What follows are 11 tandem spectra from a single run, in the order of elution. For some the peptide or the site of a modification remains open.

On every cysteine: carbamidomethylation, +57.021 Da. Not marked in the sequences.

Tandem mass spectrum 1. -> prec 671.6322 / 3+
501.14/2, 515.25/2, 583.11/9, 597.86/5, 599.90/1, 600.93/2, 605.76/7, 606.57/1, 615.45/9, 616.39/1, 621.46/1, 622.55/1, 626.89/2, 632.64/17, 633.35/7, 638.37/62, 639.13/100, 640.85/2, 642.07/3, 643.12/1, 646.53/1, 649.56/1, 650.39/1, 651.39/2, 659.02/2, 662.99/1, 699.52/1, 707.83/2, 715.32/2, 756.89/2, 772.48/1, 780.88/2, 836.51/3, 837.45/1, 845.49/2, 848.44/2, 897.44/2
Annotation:
897.44 → b8-18
707.83 → b13-98^2+
836.51 → b15-98^2+
583.11 → b10-18^2+ or b5-17
639.13 → precursor-98^3+
Best candidate: REGKEDEAS(+79.97)TDVDEKPK (60%); REGKEDEAST(+79.97)DVDEKPK (30%)

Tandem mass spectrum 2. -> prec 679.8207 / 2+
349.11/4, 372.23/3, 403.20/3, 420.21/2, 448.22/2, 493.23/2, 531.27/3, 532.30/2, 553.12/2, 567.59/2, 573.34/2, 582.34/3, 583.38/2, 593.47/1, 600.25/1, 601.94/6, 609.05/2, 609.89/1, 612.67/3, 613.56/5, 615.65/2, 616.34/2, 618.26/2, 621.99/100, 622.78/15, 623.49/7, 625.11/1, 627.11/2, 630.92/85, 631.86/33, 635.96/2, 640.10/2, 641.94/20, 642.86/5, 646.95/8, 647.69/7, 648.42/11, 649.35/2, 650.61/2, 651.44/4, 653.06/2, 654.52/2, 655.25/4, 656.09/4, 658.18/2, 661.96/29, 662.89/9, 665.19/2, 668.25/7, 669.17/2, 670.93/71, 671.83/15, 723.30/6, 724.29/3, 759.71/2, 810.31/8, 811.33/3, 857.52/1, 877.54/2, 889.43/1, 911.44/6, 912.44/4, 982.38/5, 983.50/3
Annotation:
372.23 → y3
723.30 → y6
810.31 → y7
911.44 → y8
982.38 → y9
531.27 → b6-18
618.26 → b7-18
889.43 → b10-98
349.11 → a4
630.92 → precursor-98^2+
670.93 → precursor-18^2+
724.29 → y6 isotope
811.33 → y7 isotope
912.44 → y8 isotope
983.50 → y9 isotope
Best candidate: VGGYATSPSS(+79.97)PKK (80%); VGGYATSPS(+79.97)SPKK (15%)

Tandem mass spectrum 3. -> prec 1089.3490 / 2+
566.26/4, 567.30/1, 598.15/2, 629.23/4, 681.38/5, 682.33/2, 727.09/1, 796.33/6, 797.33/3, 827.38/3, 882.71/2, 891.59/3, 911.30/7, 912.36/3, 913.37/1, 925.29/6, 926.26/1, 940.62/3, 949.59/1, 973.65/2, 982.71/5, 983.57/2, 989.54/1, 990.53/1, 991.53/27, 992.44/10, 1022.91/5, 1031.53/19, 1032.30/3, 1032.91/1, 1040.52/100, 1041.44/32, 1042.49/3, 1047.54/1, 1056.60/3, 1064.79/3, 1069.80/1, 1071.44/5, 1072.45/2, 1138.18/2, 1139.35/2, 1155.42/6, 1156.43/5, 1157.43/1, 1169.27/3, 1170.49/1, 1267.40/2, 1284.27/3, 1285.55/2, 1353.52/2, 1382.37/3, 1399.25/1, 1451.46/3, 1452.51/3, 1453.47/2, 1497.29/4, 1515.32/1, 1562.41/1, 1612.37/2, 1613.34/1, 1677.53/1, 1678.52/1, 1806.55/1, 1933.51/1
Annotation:
566.26 → y4
681.38 → y5
911.30 → y7
1155.42 → y9
1451.46 → y11
1138.18 → b9
1382.37 → b11
1497.29 → b12
1353.52 → y11-98
940.62 → y15-98^2+
629.23 → b6-98
925.29 → b8-98
1169.27 → b10-98
1284.27 → b11-98
1933.51 → b16-98
567.30 → y4 isotope
682.33 → y5 isotope
912.36 → y7 isotope
926.26 → b8-98 isotope
1139.35 → b9 isotope
1156.43 → y9 isotope
1452.51 → y11 isotope
Best candidate: SLDS(+79.97)DES(+79.97)EDEDDDYQQK (85%); S(+79.97)LDSDES(+79.97)EDEDDDYQQK (15%)

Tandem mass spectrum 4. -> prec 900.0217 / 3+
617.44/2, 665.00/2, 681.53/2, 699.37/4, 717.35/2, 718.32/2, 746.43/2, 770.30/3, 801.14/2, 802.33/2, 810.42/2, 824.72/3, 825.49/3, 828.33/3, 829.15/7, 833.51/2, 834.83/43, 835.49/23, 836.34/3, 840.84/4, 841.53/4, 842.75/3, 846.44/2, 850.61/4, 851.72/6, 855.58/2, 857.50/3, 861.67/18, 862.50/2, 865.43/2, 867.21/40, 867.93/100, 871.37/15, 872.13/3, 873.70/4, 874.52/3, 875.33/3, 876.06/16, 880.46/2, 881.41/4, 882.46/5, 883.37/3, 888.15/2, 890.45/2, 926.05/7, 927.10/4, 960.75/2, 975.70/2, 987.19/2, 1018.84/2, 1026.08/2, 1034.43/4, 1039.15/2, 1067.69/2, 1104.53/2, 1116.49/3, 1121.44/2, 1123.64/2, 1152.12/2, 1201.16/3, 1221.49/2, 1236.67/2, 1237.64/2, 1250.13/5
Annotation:
717.35 → y8
1104.53 → y11
1116.49 → y20^2+
1221.49 → y22^2+
1250.13 → y23^2+
699.37 → y8-18
867.21 → precursor-98^3+
Best candidate: KAGPLGGS(+79.97)S(+79.97)YEEEEEEEGGGGGERK (60%); KAGPLGGS(+79.97)SY(+79.97)EEEEEEEGGGGGERK (20%); KAGPLGGSS(+79.97)Y(+79.97)EEEEEEEGGGGGERK (15%)

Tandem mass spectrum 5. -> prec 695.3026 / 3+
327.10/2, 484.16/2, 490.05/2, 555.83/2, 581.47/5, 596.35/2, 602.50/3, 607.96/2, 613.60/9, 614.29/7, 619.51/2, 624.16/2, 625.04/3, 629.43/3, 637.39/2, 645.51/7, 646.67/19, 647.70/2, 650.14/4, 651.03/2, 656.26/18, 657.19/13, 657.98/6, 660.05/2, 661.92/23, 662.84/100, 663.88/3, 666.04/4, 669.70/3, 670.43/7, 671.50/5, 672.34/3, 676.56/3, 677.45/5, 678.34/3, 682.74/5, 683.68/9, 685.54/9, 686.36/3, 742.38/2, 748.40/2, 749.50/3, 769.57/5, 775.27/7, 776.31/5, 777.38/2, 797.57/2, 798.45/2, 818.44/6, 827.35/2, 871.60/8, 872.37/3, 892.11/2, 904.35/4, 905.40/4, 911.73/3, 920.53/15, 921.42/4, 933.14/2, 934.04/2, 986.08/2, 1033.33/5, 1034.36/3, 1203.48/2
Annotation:
748.40 → y6
818.44 → y14^2+
742.38 → b6
646.67 → b17^3+
769.57 → y14-98^2+
871.60 → y16-98^2+
920.53 → y16^2+ or b17-98^2+
662.84 → precursor-98^3+
Best candidate: IMGFHRPGSGS(+79.97)EEENQTK (55%); IMGFHRPGS(+79.97)GSEEENQTK (40%)

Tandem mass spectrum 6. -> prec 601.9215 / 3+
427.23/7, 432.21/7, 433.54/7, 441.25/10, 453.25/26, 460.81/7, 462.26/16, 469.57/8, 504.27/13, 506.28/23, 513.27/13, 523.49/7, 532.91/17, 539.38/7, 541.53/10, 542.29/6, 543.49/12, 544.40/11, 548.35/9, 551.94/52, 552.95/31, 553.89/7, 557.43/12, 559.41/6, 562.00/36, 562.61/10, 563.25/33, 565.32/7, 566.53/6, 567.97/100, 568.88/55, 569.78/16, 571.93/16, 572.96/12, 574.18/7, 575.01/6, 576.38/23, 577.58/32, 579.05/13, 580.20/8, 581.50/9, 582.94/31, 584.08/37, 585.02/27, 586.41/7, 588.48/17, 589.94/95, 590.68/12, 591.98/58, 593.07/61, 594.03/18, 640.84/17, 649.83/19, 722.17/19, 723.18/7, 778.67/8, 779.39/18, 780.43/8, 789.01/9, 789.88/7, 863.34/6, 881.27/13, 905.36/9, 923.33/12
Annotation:
506.28 → y4
593.07 → y5
722.17 → y6
779.39 → y7
433.54 → y8^2+
923.33 → y9
462.26 → y9^2+
562.00 → y11^2+
427.23 → b4
881.27 → b8
441.25 → b8^2+
469.57 → b9^2+
513.27 → b10^2+
649.83 → b13^2+
863.34 → b8-18
557.43 → b12-98^2+
594.03 → y5 isotope
723.18 → y6 isotope
780.43 → y7 isotope
Best candidate: THSTSS(+79.97)SIGSGESPFSR (40%); THSTS(+79.97)SSIGSGESPFSR (20%); THSTSSS(+79.97)IGSGESPFSR (15%); THS(+79.97)TSSSIGSGESPFSR (15%)

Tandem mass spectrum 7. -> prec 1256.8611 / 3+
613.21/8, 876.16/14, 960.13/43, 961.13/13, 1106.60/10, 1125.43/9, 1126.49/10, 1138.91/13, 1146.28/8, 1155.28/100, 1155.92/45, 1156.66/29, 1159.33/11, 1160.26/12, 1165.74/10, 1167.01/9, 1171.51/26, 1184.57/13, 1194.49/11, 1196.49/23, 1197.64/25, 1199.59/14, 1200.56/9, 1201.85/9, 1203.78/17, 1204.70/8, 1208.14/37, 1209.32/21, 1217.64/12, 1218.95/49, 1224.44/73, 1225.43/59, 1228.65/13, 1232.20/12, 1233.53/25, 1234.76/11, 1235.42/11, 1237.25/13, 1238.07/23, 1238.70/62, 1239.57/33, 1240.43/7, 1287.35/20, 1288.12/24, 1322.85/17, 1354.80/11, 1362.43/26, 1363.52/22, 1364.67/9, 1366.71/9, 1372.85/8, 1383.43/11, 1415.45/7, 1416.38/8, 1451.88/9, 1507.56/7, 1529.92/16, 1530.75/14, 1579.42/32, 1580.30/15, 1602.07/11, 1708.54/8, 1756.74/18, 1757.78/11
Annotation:
960.13 → y17^2+
1106.60 → y20^2+
1155.28 → y21^2+
1238.70 → y22^2+
1287.35 → y23^2+
1322.85 → y24^2+
1415.45 → y25^2+
1756.74 → y32^2+
1171.51 → y32^3+
1203.78 → y33^3+
613.21 → b5
1125.43 → b10
1196.49 → b11
1366.71 → y25-98^2+
1529.92 → y29-98^2+ or y28^2+
1224.44 → precursor-98^3+
Best candidate: CPPEEPASAWAPS(+79.97)PPPVPAPSSKEEEEEEEEGDK (90%)

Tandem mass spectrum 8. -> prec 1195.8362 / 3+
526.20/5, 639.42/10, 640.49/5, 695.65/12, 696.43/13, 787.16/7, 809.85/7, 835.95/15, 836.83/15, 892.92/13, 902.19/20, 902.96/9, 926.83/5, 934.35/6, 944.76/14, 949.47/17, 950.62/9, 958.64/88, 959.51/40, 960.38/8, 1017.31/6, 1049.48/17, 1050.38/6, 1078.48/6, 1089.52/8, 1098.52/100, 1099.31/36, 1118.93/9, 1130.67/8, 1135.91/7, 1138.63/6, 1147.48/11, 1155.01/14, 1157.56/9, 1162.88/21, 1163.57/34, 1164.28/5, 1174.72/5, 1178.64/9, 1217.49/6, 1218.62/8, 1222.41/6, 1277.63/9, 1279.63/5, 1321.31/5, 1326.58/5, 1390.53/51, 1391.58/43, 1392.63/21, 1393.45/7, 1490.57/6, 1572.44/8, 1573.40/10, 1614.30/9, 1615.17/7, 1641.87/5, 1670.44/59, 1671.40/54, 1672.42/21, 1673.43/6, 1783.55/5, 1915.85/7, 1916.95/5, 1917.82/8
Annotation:
1573.40 → y13
1670.44 → y14
835.95 → y14^2+
1783.55 → y15
1098.52 → y19^2+
1155.01 → y20^2+
1078.48 → b10
1277.63 → b12
639.42 → b12^2+
1390.53 → b13
695.65 → b13^2+
902.19 → b17^2+
1915.85 → b18
958.64 → b18^2+
1135.91 → b21^2+
1217.49 → y11-98
1572.44 → y14-98
1089.52 → y19-18^2+
949.47 → b18-18^2+
1321.31 → b25-98^2+
1178.64 → a11
1049.48 → y19-98^2+ or y29-98^3+
1163.57 → precursor-98^3+
1391.58 → b13 isotope
1671.40 → y14 isotope
1916.95 → b18 isotope
Best candidate: MLPHAPGVQM(+15.99)QAIPEDAIPEES(+79.97)GDEDEEDPDK (80%); M(+15.99)LPHAPGVQMQAIPEDAIPEES(+79.97)GDEDEEDPDK (5%)

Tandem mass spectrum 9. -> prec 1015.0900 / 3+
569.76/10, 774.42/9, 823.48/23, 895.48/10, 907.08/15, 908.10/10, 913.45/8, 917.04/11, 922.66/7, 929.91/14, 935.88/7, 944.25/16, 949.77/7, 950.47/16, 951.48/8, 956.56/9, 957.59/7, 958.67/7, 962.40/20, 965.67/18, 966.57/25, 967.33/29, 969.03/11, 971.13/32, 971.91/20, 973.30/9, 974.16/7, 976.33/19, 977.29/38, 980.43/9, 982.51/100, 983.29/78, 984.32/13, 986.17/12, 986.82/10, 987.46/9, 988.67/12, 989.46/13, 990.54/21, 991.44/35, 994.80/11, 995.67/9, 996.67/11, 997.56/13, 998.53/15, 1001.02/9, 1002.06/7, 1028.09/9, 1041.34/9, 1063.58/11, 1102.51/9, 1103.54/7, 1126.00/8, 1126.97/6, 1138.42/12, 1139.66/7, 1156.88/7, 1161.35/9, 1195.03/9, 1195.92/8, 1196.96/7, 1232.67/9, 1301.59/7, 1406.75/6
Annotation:
1041.34 → y9
1138.42 → y10
569.76 → y10^2+
823.48 → y15^2+
907.08 → y16^2+
971.13 → y17^2+
1028.09 → y18^2+
1063.58 → y19^2+
989.46 → b9
1102.51 → b10
922.66 → y17-98^2+
988.67 → b19-98^2+
982.51 → precursor-98^3+
1103.54 → b10 isotope
Best candidate: TPQSLEMMAIES(+79.97)PPPSEPAAAECQS(+79.97)PK (85%)

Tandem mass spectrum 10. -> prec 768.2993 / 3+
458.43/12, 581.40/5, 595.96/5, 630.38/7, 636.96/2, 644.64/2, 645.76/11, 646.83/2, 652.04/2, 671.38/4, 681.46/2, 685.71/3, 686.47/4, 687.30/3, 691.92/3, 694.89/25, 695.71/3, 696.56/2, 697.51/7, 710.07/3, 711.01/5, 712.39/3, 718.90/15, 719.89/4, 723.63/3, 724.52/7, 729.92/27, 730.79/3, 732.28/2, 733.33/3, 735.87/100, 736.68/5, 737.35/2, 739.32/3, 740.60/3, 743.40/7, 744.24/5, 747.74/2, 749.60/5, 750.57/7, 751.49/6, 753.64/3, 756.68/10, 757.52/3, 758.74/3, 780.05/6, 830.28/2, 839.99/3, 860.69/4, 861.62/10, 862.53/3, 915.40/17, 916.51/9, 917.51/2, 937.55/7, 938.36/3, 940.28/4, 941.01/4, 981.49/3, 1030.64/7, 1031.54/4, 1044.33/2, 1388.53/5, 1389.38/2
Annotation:
1388.53 → y12
915.40 → b9
458.43 → b9^2+
1044.33 → b10
756.68 → b14-18^2+
735.87 → precursor-98^3+
916.51 → b9 isotope
1389.38 → y12 isotope
Best candidate: RSGPSDEGEEEIEDDTVT(+79.97)NGS (20%); RSGPSDEGEEEIEDDT(+79.97)VTNGS (20%); RSGPSDEGEEEIEDDTVTNGS(+79.97) (15%)

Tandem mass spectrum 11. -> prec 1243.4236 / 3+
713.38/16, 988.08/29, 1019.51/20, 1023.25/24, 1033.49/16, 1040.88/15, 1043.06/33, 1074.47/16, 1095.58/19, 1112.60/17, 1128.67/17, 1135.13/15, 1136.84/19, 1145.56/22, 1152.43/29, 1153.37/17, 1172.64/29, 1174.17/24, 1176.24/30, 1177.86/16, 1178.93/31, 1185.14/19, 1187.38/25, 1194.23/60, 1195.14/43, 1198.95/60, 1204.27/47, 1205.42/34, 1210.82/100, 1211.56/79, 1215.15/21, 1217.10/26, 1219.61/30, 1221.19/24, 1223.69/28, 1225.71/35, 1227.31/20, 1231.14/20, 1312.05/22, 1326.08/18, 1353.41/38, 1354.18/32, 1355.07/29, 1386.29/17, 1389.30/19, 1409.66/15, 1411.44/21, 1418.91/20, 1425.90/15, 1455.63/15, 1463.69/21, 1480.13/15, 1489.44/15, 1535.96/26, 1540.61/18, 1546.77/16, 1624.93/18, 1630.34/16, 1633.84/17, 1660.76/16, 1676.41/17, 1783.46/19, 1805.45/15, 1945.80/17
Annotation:
1023.25 → y8
1152.43 → y9
1783.46 → y14
1227.31 → b10
1945.80 → b16
1095.58 → b18^2+
1353.41 → b22^2+
1676.41 → b27^2+
1805.45 → b29^2+
1210.82 → precursor-98^3+
1153.37 → y9 isotope
Best candidate: VYS(+79.97)LPDGTFS(+79.97)SEEDEEDEEEEEEEEEEEET (15%); VYS(+79.97)LPDGTFSS(+79.97)EEDEEDEEEEEEEEEEEET (10%); VYSLPDGTFS(+79.97)S(+79.97)EEDEEDEEEEEEEEEEEET (10%); VYS(+79.97)LPDGT(+79.97)FSSEEDEEDEEEEEEEEEEEET (5%)

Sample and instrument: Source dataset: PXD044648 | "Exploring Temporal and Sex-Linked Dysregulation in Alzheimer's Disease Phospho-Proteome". This sample is of Mus musculus origin. The sample: material: hippocampus; time: 9 months of age; extract: TiO2-enriched phosphopeptides. Proteolysis was carried out with trypsin. The spectra come from LTQ Orbitrap Elite, and fragmentation was by CID. The fragment scans are low resolution (about ±0.5 m/z).